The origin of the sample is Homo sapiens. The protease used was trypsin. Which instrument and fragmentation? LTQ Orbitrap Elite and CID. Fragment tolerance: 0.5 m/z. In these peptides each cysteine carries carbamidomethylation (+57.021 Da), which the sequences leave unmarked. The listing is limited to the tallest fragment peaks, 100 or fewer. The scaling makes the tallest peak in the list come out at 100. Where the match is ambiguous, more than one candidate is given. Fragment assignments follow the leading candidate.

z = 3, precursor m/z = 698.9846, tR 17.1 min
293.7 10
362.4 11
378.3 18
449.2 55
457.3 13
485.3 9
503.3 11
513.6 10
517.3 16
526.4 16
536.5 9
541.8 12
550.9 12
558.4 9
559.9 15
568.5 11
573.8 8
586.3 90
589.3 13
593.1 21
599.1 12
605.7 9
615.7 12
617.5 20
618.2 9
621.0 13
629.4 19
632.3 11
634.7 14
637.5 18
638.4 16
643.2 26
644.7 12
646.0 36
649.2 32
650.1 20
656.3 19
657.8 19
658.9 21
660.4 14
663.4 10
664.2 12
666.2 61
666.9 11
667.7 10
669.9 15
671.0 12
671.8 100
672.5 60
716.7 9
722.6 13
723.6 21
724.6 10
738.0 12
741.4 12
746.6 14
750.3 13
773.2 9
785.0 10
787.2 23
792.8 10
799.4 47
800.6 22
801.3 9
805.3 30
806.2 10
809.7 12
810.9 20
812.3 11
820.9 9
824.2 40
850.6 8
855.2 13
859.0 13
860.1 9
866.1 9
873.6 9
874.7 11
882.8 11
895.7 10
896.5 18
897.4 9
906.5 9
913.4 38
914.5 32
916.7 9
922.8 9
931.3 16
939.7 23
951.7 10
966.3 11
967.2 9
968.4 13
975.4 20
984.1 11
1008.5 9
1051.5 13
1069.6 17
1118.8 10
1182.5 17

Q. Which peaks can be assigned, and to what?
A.
y3 378.3
y4 449.2
y5 586.3
y7 799.4
y8 913.4
y11++ 646.0
y15++ 874.7
b7 805.3
b8 968.4
b10 1182.5
b11++ 649.2
b14++ 824.2
y7 isotope 800.6
b7 isotope 806.2

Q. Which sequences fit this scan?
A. EAM(ox)ERGDYTLNNVHACAK
Conf.: almost certain, 99%

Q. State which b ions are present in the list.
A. b7, b8, b10, b11 and b14.

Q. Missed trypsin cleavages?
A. missed=1; after R5.

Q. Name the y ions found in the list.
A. y3, y4, y5, y7, y8, y11 and y15.

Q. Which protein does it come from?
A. Complement component C8 beta chain (C8B, P07358), residues 363 to 380.